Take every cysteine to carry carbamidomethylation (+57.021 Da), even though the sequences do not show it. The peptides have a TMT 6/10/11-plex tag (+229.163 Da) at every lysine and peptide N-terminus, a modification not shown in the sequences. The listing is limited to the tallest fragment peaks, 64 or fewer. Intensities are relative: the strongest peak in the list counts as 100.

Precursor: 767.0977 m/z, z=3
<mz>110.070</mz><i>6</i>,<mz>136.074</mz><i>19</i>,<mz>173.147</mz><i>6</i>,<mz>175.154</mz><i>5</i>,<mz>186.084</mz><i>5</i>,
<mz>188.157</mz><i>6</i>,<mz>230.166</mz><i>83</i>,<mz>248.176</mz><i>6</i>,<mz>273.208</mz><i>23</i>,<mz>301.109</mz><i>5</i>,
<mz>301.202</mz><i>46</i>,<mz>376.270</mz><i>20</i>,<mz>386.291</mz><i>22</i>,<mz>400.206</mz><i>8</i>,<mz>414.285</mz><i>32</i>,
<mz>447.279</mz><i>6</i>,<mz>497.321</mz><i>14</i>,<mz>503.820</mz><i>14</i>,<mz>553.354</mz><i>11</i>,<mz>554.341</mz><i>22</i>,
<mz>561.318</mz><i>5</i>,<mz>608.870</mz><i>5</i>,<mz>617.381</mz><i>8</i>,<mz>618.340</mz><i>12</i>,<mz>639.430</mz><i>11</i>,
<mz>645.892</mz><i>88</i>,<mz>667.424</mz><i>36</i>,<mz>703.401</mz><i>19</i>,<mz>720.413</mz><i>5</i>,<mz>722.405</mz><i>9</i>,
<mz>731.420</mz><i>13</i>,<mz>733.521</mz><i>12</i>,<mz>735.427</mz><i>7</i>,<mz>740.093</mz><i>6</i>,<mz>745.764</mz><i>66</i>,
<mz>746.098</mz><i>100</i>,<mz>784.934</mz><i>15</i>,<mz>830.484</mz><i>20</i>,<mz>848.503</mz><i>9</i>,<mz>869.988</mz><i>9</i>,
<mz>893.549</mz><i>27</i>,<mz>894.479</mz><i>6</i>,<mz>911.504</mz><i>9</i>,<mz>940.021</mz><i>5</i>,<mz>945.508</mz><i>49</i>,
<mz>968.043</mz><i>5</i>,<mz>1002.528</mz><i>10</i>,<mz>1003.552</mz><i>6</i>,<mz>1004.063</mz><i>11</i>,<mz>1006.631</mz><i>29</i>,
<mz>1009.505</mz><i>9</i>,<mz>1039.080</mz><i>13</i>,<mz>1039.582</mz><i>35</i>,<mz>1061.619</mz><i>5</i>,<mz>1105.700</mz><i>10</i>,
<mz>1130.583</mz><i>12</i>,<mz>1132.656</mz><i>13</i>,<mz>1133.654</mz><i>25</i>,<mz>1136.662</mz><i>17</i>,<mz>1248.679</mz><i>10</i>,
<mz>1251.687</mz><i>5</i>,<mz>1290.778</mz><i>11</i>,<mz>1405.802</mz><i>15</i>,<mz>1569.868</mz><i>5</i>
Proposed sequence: ALM(+15.99)GLYN(+0.98)GQVLCKK
How sure: 99%
Other candidates: none close
Elemental formula: C94[13C]12H178N21[15N]3O27S2; Precursor error: -14.6 ppm; Intensity explained: 79%; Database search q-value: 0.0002; Precursor neutral mass: 2298.271 Da; Order not fixed by the main ion series: none
Assigned peaks: 136.074 is immonium Y, 186.084 is GQ internal, 230.166 is tag ion, 273.208 is a1, 301.109 is N(+0.98)GQ internal, 301.202 is b1, 376.270 is y1, 386.291 is a2, 414.285 is b2, 447.279 is y3^2+, 497.321 is b3-CH4SO, 503.820 is y4^2+, 553.354 is y5^2+, 554.341 is b4-CH4SO, 561.318 is b3, 608.870 is y6-NH3^2+, 617.381 is y6^2+, 618.340 is b4, 645.892 is y7^2+, 667.424 is b5-CH4SO, 703.401 is y8^2+, 731.420 is b5, 733.521 is y2, 745.764 is parent-CH4SO^3+, 746.098 is parent-CH4SO^3+ M+1, 784.934 is y9^2+, 830.484 is b6-CH4SO, 869.988 is y11^2+, 893.549 is y3, 894.479 is b6, 945.508 is b7-CH4SO, 1002.528 is b8-CH4SO, 1006.631 is y4, 1009.505 is b7, 1105.700 is y5, 1130.583 is b9-CH4SO, 1290.778 is y7, 1405.802 is y8

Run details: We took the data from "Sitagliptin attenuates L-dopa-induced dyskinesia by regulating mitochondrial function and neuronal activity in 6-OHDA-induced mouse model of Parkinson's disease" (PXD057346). The sample derives from Mus musculus. The sample was digested using trypsin. The mass spectrometer used was Orbitrap Exploris 240, with HCD as the fragmentation method.